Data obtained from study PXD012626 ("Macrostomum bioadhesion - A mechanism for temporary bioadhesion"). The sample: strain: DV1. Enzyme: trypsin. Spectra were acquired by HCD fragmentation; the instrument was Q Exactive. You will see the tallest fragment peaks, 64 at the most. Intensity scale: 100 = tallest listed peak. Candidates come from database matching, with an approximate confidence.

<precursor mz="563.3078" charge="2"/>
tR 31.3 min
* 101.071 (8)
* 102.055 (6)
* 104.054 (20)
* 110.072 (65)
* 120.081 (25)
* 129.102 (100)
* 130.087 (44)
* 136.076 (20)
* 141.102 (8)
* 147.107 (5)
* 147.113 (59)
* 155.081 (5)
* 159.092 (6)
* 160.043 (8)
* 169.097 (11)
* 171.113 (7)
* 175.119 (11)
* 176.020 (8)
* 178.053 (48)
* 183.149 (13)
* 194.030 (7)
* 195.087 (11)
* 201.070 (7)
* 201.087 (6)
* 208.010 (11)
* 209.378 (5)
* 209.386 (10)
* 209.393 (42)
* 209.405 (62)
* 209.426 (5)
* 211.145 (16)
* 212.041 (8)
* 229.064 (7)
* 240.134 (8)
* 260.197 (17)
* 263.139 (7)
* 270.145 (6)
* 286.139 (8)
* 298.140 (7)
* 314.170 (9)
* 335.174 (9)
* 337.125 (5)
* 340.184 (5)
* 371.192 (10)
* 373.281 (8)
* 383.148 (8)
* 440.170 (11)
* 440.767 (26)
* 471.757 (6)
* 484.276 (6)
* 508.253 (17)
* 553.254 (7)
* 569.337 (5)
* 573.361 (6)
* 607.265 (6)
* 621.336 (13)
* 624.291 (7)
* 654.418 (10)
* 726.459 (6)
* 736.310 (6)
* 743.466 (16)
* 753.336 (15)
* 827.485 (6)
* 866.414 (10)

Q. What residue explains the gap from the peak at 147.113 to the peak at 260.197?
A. The separation is 113.084, consistent with leucine or isoleucine (L/I) at residue mass 113.084.

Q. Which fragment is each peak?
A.
147.113 → y1
260.197 → y2
373.281 → y3
573.361 → y5
743.466 → y7
440.767 → y8²⁺
383.148 → b3
440.170 → b4
553.254 → b5
624.291 → b6
753.336 → b7
866.414 → b8
129.102 → y1-H2O
130.087 → y1-NH3
229.064 → b2-NH3
607.265 → b6-NH3
736.310 → b7-NH3
314.170 → int. IAE
371.192 → int. GIAE
102.055 → immonium E
104.054 → immonium M
110.072 → immonium H

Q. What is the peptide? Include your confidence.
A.
#1 MNHGIAELIK, 99%